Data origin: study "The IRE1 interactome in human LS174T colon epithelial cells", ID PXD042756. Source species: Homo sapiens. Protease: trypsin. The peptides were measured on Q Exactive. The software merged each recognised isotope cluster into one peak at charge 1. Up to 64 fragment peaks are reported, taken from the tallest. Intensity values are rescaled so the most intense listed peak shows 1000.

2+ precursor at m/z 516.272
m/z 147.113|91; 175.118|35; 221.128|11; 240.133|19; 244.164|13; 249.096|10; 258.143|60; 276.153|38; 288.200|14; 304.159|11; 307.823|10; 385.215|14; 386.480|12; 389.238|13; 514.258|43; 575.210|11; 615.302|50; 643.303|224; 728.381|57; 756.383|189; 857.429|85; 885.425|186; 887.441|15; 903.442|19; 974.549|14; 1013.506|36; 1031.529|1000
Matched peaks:
| m/z | ion |
|---|---|
| 147.11 | y1 +K |
| 276.15 | y2 +E |
| 389.24 | y3 +L |
| 385.22 | b3 +RVE |
| 514.26 | b4 +E |
| 643.30 | b5 +E |
| 756.38 | b6 +L |
| 885.43 | b7 +E |
| 258.14 | y2-H2O |
| 857.43 | y7-H2O |
| 615.30 | a5 |
| 1031.53 | p |
Proposed peptide: RVEEELEK
Certainty: 0.80
Other possibilities: none
Neutral mass: 1030.529 Da